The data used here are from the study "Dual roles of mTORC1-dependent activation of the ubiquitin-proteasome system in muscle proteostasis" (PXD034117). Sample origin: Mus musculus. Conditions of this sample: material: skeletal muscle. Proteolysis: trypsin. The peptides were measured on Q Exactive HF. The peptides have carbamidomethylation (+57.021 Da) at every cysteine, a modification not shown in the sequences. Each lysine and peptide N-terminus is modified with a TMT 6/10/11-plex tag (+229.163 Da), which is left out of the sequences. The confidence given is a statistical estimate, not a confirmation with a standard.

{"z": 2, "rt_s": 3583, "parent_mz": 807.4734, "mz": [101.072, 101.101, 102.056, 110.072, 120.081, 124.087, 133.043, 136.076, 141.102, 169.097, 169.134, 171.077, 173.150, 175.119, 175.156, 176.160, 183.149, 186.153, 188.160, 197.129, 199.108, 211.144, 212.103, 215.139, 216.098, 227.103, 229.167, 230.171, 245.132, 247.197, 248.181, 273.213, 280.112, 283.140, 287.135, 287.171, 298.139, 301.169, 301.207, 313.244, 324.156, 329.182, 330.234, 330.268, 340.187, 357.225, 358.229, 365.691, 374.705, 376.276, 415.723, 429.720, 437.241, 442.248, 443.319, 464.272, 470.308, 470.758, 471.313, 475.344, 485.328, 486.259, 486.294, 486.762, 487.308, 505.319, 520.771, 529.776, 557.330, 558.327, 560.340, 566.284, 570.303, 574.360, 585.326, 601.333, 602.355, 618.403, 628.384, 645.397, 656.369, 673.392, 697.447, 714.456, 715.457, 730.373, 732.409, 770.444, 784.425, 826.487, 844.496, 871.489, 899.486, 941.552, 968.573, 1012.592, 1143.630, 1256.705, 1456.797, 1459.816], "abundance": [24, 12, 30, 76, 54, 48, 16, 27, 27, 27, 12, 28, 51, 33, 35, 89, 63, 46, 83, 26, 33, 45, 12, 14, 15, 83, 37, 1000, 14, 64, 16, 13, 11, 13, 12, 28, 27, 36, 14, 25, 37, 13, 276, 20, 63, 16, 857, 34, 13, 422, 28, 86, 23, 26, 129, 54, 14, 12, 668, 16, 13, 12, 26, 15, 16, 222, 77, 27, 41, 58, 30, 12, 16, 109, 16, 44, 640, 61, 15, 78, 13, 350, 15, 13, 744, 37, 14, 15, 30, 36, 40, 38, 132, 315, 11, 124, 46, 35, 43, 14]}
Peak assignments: y1 +K = 376.28; y2 +E = 505.32; y3 +L = 618.40; y4 +P = 715.46; y5 +E = 844.50; y6 +P = 941.55; y7 +A = 1012.59; y8 +M = 1143.63; y9 +L = 1256.71; b1 +Q = 358.23; b2 +L = 471.31; b3 +M = 602.36; b4 +A = 673.39; b5 +P = 770.44; b6 +E = 899.49; y2-H2O = 487.31; y4-H2O = 697.45; y5-H2O = 826.49; b3-NH3 = 585.33; b4-NH3 = 656.37; a1 = 330.23; a2 = 443.32; a3 = 574.36; a4 = 645.40; a6 = 871.49; internal AP-CO = 141.10; internal AP = 169.10; internal PL-CO = 183.15; internal PE-CO = 199.11; internal PL = 211.14; internal PE = 227.10; internal LM = 245.13; internal APE = 298.14; internal PEP = 324.16; internal EPL = 340.19; internal PEPL = 437.24; internal PEPLE = 566.28; Q immonium = 101.07; E immonium = 102.06; whole tag = 230.17
First choice: QLMAPEPLEK, high, 99%
Modified residues: only the fixed ones | Chemical formula: C67[13C]8H126N14[15N]2O20S | Theoretical neutral mass: 1612.9264 Da | Error: +3.6 ppm | Bonds covered: 9 of 9 | Stretches of unproven order: none